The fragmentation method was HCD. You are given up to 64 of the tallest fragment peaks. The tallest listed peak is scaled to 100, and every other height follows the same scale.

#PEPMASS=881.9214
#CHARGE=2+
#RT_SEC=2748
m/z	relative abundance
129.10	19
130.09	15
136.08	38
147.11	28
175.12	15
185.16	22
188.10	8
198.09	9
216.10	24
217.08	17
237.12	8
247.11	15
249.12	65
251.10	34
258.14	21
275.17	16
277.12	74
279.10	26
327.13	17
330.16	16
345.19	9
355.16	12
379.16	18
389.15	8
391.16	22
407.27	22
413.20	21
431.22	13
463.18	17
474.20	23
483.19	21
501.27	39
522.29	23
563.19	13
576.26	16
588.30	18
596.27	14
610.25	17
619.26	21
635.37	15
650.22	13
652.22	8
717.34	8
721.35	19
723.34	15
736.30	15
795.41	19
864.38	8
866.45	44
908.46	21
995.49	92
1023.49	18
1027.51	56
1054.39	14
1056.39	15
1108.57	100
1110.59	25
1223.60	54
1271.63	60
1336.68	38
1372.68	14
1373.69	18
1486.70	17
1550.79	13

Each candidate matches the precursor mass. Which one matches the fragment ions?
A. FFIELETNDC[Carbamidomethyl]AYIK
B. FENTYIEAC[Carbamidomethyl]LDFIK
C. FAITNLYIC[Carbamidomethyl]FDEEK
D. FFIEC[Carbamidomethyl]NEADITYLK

B, peptide FENTYIEAC[Carbamidomethyl]LDFIK.

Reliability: 99%
Matched peaks:
| m/z | ion |
|---|---|
| 147.11 | y1 |
| 407.27 | y3 |
| 522.29 | y4 |
| 635.37 | y5 |
| 795.41 | y6 |
| 866.45 | y7 |
| 995.49 | y8 |
| 1108.57 | y9 |
| 1271.63 | y10 |
| 1372.68 | y11 |
| 277.12 | b2 |
| 391.16 | b3 |
| 129.10 | y1-H2O |
| 130.09 | y1-NH3 |
| 474.20 | b4-H2O |
| 249.12 | a2 |
| 188.10 | int NT-CO |
| 198.09 | int NT-H2O |
| 216.10 | int NT |
| 379.16 | int NTY |
| 389.15 | int C[Carbamidomethyl]LD |
| 136.08 | imm Y |
| 1373.69 | y11 isotope |